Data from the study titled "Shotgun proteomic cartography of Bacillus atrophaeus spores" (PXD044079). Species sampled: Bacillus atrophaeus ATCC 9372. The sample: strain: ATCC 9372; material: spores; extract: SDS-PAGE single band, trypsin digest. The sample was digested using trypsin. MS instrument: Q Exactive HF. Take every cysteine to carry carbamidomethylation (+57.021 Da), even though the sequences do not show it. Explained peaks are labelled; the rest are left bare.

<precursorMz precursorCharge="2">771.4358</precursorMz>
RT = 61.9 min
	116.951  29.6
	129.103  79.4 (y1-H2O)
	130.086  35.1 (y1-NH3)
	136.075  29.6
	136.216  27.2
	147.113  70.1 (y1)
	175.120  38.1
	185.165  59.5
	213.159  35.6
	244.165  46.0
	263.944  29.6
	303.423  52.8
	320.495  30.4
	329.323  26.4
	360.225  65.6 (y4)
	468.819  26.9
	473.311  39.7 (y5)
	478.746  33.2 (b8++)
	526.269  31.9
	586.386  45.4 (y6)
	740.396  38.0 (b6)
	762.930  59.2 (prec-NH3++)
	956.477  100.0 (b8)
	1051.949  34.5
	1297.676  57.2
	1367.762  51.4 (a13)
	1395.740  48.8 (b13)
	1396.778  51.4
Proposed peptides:
1) IRNEVQTDLIGGVK (confidence 90%)
Molecular formula: C66H116N20O22 | Precursor error: -0.2 ppm | Matched intensity: 52% | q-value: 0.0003 | Neutral mass: 1540.857 Da | Residues whose order the peaks leave open: I1-Q6, T7-D8, G11-V13